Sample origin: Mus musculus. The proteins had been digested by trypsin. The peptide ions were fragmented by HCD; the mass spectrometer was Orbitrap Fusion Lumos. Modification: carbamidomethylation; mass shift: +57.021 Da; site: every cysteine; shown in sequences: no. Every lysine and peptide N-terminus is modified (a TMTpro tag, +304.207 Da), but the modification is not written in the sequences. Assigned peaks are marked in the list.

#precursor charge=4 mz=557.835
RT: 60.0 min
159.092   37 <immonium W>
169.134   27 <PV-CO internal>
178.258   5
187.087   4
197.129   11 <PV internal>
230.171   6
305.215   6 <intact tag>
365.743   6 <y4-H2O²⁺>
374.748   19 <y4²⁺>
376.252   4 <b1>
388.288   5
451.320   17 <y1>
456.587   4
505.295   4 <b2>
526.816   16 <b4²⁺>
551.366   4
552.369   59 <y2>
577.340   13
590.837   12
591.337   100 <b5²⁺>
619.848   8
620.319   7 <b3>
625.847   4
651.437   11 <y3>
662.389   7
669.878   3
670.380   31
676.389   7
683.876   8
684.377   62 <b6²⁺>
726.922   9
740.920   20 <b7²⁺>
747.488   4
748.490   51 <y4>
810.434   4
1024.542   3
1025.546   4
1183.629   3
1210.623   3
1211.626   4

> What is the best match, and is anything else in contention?
  AEDKEWIPVTK	firm, 99%

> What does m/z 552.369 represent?
The annotation at m/z 552.369 is y2, which stands for the last 2 residues (TK), charge 1+.

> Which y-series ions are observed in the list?
y1, y2, y3 and y4.

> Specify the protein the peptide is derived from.
Small ribosomal subunit protein uS5 (Rps2, P25444), residues 55 to 65.